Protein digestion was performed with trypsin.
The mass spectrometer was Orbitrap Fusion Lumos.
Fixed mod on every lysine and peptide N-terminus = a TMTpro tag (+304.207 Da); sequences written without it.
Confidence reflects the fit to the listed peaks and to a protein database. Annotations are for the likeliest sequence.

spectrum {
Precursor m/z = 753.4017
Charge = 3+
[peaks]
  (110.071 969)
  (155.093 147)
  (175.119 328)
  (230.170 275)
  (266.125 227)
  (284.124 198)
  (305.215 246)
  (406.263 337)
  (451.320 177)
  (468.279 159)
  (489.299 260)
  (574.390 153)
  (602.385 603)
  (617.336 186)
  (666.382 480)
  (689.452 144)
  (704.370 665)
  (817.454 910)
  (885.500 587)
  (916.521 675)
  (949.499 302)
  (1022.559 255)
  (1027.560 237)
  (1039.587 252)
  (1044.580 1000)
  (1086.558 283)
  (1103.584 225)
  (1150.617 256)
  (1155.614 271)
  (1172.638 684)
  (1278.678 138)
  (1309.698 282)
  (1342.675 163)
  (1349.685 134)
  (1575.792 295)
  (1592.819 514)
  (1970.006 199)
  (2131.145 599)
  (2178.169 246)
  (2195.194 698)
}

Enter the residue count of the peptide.
Residue count: 17.

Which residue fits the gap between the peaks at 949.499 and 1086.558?
The residue matching the gap of 137.059 is histidine (H), residue mass 137.059.

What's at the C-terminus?
It is arginine (R).

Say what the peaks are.
110.071 -> H immonium, 175.119 -> y1, 266.125 -> internal HQ, 284.124 -> internal PGE, 305.215 -> tag ion, 406.263 -> b1, 489.299 -> b2-CH4SO, 602.385 -> b3-CH4SO, 617.336 -> y5, 666.382 -> b3, 704.370 -> y6, 817.454 -> y7, 885.500 -> b6-CH4SO, 916.521 -> y8, 949.499 -> b6, 1022.559 -> b7-CH4SO, 1027.560 -> y9-NH3, 1044.580 -> y9, 1086.558 -> b7, 1150.617 -> b8-CH4SO, 1155.614 -> y10-NH3, 1172.638 -> y10, 1278.678 -> b9-CH4SO, 1309.698 -> y11, 1342.675 -> b9, 1575.792 -> y14-NH3, 1592.819 -> y14

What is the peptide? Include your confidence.
TM[Oxidation]LPGEHQQVLSNLQSR
P(correct): 99%
Other candidates: none in contention

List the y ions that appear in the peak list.
y1, y5, y6, y7, y8, y9, y10, y11 and y14.